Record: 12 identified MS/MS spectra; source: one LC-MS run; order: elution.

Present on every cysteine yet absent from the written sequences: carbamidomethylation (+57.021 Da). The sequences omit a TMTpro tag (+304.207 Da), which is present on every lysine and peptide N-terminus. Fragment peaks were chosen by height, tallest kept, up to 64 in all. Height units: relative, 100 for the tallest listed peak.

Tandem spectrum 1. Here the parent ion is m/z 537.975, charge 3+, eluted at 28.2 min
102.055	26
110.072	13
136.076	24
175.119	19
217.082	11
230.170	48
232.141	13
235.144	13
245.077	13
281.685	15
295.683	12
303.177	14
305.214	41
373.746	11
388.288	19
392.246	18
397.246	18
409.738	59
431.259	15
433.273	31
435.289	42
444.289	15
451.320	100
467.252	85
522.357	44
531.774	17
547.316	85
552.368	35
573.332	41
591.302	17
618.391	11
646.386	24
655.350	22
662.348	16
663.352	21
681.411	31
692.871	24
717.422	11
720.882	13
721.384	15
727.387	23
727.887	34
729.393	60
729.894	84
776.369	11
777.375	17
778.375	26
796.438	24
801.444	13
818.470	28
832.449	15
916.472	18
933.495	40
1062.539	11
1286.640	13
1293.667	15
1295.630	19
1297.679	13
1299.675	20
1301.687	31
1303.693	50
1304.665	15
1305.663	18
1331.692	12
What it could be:
#1 QNVADEQAK selected as M+1 (99%)
Calculated monoisotopic mass: 1609.8921 Da
Bond coverage: 7 of 8
Fragment assignments:
y1 451.32
y2 522.36
b1 433.27
b2 547.32
b3 646.39
b4 717.42
b5 832.45
a3 618.39
immonium E 102.06
cleaved tag 305.21

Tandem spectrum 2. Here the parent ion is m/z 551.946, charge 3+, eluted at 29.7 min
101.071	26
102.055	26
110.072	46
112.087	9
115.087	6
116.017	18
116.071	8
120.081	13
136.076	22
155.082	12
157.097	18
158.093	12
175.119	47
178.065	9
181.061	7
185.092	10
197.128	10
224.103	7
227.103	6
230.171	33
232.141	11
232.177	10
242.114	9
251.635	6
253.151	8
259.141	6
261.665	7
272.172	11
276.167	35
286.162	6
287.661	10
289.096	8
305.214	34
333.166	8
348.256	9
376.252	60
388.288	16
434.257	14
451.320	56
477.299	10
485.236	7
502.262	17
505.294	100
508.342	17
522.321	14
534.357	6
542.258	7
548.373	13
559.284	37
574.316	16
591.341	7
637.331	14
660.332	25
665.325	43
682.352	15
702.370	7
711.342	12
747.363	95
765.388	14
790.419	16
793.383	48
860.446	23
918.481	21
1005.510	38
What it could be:
#1 AECQISTGPETR selected as M+1 (99%)
Calculated monoisotopic mass: 1651.8160 Da
Bond coverage: 10 of 11
Fragment assignments:
y1 175.12
y2 276.17
y4 502.26
y4++ 251.64
y5 559.28
y6 660.33
y7 747.36
y8 860.45
b1 376.25
b2 505.29
b3 665.33
b4 793.38
y1-NH3 158.09
y2-NH3 259.14
y4-NH3 485.24
y5-NH3 542.26
a1 348.26
a2 477.30
a3 637.33
a4 765.39
internal GP 155.08
internal PE 227.10
internal CQ 289.10
immonium Q 101.07
immonium E 102.06
immonium R-NH3 112.09
cleaved tag 305.21

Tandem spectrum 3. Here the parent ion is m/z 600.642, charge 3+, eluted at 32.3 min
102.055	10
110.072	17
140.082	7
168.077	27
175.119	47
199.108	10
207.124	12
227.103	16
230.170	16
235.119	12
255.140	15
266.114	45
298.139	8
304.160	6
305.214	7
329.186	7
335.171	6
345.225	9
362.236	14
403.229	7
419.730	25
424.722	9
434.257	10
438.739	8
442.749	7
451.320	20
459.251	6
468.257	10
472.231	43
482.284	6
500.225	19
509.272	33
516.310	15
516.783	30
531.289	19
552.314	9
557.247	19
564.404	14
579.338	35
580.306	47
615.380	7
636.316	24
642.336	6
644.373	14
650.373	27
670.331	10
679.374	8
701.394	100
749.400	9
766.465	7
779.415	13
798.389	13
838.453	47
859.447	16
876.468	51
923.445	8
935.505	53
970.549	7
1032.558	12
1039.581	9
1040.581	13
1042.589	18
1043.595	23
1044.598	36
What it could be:
#1 GM[+15.9949]AVEDPEAPHGLR selected as M+1 (99%)
Calculated monoisotopic mass: 1797.9004 Da
Bond coverage: 11 of 13
Fragment assignments:
y1 175.12
y3 345.23
y4 482.28
y5 579.34
y6 650.37
y7 779.42
y8 876.47
y8++ 438.74
b1 362.24
b2 509.27
b3 580.31
b4 679.37
b6 923.45
y8-NH3 859.45
b3-CH4SO 516.31
b4-CH4SO 615.38
a3 552.31
internal PEA 298.14
immonium E 102.06
immonium H 110.07
cleaved tag 305.21

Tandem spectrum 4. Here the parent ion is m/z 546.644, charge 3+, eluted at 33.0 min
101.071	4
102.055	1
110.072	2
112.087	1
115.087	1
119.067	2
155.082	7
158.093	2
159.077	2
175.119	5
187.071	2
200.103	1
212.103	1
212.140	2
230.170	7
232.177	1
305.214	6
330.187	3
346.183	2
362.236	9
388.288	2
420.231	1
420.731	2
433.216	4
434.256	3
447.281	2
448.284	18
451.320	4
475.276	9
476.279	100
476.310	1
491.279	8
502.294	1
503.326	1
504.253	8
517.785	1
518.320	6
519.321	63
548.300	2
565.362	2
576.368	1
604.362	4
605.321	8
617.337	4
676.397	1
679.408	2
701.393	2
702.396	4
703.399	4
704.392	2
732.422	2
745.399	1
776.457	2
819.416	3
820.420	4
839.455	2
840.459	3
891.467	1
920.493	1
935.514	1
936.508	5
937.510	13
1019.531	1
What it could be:
#1 GEIQEPNNK selected as M+1 (90%)
Calculated monoisotopic mass: 1635.9077 Da
Bond coverage: 8 of 8
Fragment assignments:
y1 451.32
y2 565.36
y3 679.41
y4 776.46
b1 362.24
b2 491.28
b3 604.36
b4 732.42
a3 576.37
immonium Q 101.07
immonium E 102.06
cleaved tag 305.21

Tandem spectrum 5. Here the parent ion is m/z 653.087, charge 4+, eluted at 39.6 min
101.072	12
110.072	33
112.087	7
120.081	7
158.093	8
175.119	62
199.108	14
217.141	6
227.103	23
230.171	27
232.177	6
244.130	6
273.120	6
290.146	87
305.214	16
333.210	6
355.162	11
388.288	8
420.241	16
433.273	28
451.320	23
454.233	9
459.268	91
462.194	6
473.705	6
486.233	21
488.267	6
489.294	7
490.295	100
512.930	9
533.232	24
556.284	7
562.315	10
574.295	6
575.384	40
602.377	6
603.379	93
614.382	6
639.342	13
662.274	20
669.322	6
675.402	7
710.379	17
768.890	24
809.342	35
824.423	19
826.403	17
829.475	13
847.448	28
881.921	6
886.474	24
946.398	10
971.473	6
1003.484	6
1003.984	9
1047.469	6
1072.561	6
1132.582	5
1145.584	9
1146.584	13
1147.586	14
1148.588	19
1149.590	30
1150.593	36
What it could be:
#1 QGLPEQN[+0.9840]GKTHFEAGDDR selected as M+1 (90%)
Calculated monoisotopic mass: 2607.3174 Da
Bond coverage: 13 of 17
Fragment assignments:
y1 175.12
y2 290.15
y4 462.19
y5 533.23
y6 662.27
y7 809.34
y8 946.40
y8++ 473.71
y11++ 768.89
y11+++ 512.93
y12++ 826.40
y15++ 1003.48
y15+++ 669.32
b1 433.27
b2 490.30
b3 603.38
b5 829.48
b7 1072.56
y1-NH3 158.09
y2-NH3 273.12
y13-NH3++ 881.92
a3 575.38
internal PE-CO 199.11
internal PE 227.10
internal PEQ 355.16
immonium Q 101.07
immonium H 110.07
immonium R-NH3 112.09
immonium F 120.08
cleaved tag 305.21
y15++ iso1 1003.98

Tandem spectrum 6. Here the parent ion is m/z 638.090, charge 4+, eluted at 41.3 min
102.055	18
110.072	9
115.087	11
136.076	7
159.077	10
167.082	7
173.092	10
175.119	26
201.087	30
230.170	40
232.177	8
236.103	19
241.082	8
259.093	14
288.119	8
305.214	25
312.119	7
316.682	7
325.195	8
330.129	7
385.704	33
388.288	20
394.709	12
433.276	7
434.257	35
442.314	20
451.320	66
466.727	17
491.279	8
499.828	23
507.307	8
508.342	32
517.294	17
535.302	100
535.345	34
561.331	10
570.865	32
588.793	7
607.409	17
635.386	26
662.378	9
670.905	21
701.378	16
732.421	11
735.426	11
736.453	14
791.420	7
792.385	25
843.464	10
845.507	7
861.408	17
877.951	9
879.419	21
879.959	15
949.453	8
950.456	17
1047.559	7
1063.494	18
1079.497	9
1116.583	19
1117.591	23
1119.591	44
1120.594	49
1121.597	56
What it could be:
#1 ETPCSAEEAEAADKK selected as M+1 (99%)
Calculated monoisotopic mass: 2547.3308 Da
Bond coverage: 13 of 14
Fragment assignments:
y1 451.32
y2++ 442.31
y3++ 499.83
y4++ 535.35
y5++ 570.87
y6++ 635.39
y7++ 670.91
y8++ 735.43
b1 434.26
b2 535.30
b4 792.39
b5 879.42
b6 950.46
b7 1079.50
b2-H2O 517.29
b5-H2O 861.41
a2 507.31
internal SAE 288.12
internal AEE-H2O 312.12
internal AEE 330.13
immonium E 102.06
cleaved tag 305.21

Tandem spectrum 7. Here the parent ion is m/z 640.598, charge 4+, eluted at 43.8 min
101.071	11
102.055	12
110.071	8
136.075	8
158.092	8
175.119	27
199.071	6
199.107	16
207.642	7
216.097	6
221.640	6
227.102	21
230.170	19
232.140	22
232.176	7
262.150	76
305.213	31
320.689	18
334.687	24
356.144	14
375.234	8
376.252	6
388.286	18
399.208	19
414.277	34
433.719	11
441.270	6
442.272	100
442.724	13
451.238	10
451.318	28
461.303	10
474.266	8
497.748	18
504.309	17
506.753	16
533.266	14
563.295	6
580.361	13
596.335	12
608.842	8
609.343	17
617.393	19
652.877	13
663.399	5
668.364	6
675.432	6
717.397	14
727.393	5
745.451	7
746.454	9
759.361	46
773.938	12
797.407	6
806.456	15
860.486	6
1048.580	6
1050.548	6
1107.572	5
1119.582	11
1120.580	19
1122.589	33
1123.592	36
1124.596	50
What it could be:
#1 HPEESQLEIKPEGVDSR selected as M+1 (99%)
Calculated monoisotopic mass: 2557.3633 Da
Bond coverage: 12 of 16
Fragment assignments:
y1 175.12
y2 262.15
y5 533.27
y7 759.36
y8++ 596.34
y9++ 652.88
y10++ 717.40
y11++ 773.94
b1 442.27
b1++ 221.64
b3 668.36
b3++ 334.69
b4 797.41
b4++ 399.21
b5++ 442.72
b6++ 506.75
b7++ 563.30
y1-NH3 158.09
y16-NH3++ 1050.55
b5-H2O++ 433.72
b6-H2O++ 497.75
b7-H2O 1107.57
a1 414.28
internal PE-CO 199.11
internal SQ 216.10
internal PE 227.10
internal PEE 356.14
internal EIK 675.43
immonium Q 101.07
immonium E 102.06
immonium H 110.07
cleaved tag 305.21

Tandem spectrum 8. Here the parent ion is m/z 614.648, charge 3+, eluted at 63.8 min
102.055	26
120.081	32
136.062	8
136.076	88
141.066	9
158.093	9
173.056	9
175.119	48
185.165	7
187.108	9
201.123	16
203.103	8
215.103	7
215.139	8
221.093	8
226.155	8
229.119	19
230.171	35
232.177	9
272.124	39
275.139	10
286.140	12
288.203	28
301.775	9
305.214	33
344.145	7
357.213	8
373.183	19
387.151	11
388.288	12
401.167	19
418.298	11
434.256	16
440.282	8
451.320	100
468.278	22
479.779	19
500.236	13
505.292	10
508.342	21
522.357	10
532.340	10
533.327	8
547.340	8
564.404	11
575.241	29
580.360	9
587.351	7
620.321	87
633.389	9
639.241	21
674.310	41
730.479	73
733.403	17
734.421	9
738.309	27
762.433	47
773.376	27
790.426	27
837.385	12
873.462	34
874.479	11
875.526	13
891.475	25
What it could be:
#1 EADLGTLVVSDM[+15.9949]DR selected as M+1 (99%)
Calculated monoisotopic mass: 1839.9209 Da
Bond coverage: 10 of 13
Fragment assignments:
y1 175.12
y5 639.24
y6 738.31
y7 837.39
b1 434.26
b2 505.29
b3 620.32
b4 733.40
b5 790.43
b6 891.48
y1-NH3 158.09
y3-CH4SO 373.18
y5-CH4SO 575.24
y6-CH4SO 674.31
y7-CH4SO 773.38
b6-H2O 873.46
a5 762.43
internal DLG 286.14
immonium E 102.06
cleaved tag 305.21

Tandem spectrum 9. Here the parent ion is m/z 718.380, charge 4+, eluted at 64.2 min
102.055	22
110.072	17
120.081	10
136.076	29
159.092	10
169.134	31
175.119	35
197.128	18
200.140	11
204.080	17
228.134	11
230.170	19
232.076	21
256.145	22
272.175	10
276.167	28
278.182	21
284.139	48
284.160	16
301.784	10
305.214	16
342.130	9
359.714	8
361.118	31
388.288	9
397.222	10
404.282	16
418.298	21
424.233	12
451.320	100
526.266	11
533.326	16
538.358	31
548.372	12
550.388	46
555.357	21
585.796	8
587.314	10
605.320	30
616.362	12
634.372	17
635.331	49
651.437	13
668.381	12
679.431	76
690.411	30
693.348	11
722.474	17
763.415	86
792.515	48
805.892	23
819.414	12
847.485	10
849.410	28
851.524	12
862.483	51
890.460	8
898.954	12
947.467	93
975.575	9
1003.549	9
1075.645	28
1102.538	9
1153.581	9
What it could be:
#1 VETEVIPVSPEDVPNREEQLER selected as M+2 (99%)
Calculated monoisotopic mass: 2867.4837 Da
Bond coverage: 11 of 21
Fragment assignments:
y1 175.12
y9++ 585.80
y10++ 635.33
y13++ 805.89
y14++ 849.41
y16++ 947.47
b1 404.28
b2 533.33
b3 634.37
b4 763.42
b5 862.48
b6 975.58
b3-H2O 616.36
internal PVS 284.16
internal PED 342.13
immonium E 102.06
cleaved tag 305.21

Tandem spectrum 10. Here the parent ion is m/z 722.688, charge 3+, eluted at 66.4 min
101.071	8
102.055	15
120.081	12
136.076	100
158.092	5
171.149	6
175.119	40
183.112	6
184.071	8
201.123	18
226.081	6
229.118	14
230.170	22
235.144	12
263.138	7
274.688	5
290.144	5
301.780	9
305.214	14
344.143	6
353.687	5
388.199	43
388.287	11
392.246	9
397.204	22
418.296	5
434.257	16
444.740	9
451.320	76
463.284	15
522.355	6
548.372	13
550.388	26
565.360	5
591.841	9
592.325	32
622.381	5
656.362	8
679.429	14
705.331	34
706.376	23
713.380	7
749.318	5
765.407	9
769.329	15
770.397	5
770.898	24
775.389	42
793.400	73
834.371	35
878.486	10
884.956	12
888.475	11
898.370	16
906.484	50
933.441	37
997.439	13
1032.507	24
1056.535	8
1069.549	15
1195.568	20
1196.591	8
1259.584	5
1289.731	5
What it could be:
#1 SAENSLYVVEGM[+15.9949]QFDR selected as M+1 (99%)
Calculated monoisotopic mass: 2164.0431 Da
Bond coverage: 11 of 15
Fragment assignments:
y1 175.12
y2 290.14
y6 769.33
y7 898.37
y8 997.44
b1 392.25
b2 463.28
b3 592.33
b5 793.40
b6 906.48
b7 1069.55
y1-NH3 158.09
y6-CH4SO 705.33
y7-CH4SO 834.37
y8-CH4SO 933.44
y9-CH4SO 1032.51
y10-CH4SO 1195.57
b5-H2O 775.39
b6-H2O 888.48
a5 765.41
a6 878.49
internal SL-H2O 183.11
internal SL 201.12
internal VE 229.12
internal YV-CO 235.14
internal YV 263.14
immonium Q 101.07
immonium E 102.06
immonium F 120.08
immonium Y 136.08
cleaved tag 305.21

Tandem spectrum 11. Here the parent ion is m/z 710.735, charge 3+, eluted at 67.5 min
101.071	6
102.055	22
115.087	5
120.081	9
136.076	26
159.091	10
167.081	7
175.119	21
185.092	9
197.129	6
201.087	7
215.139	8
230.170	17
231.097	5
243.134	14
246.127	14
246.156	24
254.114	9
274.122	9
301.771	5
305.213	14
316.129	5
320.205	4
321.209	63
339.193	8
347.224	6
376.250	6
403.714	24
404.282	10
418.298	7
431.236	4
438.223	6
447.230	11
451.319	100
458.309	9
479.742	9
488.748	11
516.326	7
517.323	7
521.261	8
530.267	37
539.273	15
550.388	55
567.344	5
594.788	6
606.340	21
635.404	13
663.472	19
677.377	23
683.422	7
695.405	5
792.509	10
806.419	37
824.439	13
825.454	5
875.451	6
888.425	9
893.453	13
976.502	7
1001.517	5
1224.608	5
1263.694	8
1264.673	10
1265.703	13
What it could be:
#1 ATEAESTTELELVK selected as M+1 (99%)
Calculated monoisotopic mass: 2128.1760 Da
Bond coverage: 9 of 13
Fragment assignments:
y1 451.32
y2 550.39
y3 663.47
y4 792.51
b1 376.25
b3 606.34
b4 677.38
b5 806.42
b6 893.45
b6-H2O 875.45
immonium E 102.06
cleaved tag 305.21

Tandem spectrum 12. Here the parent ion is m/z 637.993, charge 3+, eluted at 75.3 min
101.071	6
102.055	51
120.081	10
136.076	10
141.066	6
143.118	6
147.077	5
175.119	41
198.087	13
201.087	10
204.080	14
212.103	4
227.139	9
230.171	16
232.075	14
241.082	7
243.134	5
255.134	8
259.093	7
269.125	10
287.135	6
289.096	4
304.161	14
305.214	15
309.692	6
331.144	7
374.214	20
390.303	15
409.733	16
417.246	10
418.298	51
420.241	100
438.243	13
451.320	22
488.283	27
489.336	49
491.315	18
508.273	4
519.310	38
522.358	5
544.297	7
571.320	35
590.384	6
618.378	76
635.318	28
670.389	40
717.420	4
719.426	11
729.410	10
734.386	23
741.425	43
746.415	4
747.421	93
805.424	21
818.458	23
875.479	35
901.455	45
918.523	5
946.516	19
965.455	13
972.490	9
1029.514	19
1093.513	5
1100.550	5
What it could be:
#1 IAEEAGACAVM[+15.9949]ALER selected as M+1 (99%)
Calculated monoisotopic mass: 1909.9562 Da
Bond coverage: 14 of 14
Fragment assignments:
y1 175.12
y2 304.16
y3 417.25
y4 488.28
y5 635.32
y6 734.39
y7 805.42
y8 965.46
y10 1093.51
b1 418.30
b2 489.34
b3 618.38
b4 747.42
b5 818.46
b6 875.48
b7 946.52
y2-NH3 287.14
y5-CH4SO 571.32
y6-CH4SO 670.39
y7-CH4SO 741.43
y8-CH4SO 901.46
y9-CH4SO 972.49
y10-CH4SO 1029.51
y11-CH4SO 1100.55
b4-H2O 729.41
a1 390.30
a3 590.38
a4 719.43
a7 918.52
internal AE 201.09
internal AC-CO 204.08
internal AC 232.08
internal EE-H2O 241.08
internal LE 243.13
internal EE 259.09
internal GAC 289.10
internal CAV 331.14
immonium E 102.06
cleaved tag 305.21

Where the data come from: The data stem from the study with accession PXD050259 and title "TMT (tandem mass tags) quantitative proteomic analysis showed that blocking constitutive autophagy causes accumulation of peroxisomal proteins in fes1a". organism=Arabidopsis thaliana. Conditions of this sample: material: seedlings; medium: MS solid medium. The peptides come from proteins digested with trypsin. Instrument = Q Exactive HF; fragmentation = HCD.